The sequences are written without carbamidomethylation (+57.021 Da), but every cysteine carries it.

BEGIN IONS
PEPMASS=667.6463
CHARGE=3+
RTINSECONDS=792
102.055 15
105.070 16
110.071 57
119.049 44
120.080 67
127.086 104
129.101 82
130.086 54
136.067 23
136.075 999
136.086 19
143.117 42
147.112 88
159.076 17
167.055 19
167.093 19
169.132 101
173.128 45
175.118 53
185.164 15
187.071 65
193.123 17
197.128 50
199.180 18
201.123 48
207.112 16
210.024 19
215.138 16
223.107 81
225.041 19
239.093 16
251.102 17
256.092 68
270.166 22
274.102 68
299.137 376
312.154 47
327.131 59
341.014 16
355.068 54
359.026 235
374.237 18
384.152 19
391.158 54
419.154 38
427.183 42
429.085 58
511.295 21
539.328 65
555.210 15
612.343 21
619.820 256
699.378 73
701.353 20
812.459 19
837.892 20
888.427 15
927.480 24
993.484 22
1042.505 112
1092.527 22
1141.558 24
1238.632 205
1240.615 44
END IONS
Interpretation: YYGESYPVDDLSTHNLK [0.99]
Modified residues: none | Formula: C90H129N21O31 | Precursor error: +0.4 ppm | Cleavages seen: 13 of 16 | Species: Dictyostelium discoideum | Residues the ladder does not order: E4-S5, N15-L16
Matched peaks:
102.055	immonium E
110.071	immonium H
129.101	y1-H2O
130.086	y1-NH3
136.075	immonium Y
147.112	y1
159.076	int GE-CO
169.132	int PV-CO
173.128	int LS-CO
187.071	int GE
197.128	int PV
201.123	int LS
223.107	int SY-CO
251.102	int SY
256.092	int GES-H2O
274.102	int GES
299.137	a2
312.154	int PVD
327.131	b2
374.237	y3
384.152	b3
427.183	int PVDD
511.295	y4
612.343	y5
619.820	y11²⁺
699.378	y6
701.353	y12²⁺
812.459	y7
837.892	y15²⁺
927.480	y8
1042.505	y9
1141.558	y10
1238.632	y11

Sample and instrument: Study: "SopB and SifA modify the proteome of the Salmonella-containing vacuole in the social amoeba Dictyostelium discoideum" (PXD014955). The study's record names Dictyostelium discoideum and Salmonella enterica subsp. enterica serovar Typhimurium str. 14028S. Sample details: fraction: gel slice 5. Cleavage enzyme: trypsin. For these measurements the instrument was Q Exactive and fragmentation was done by HCD.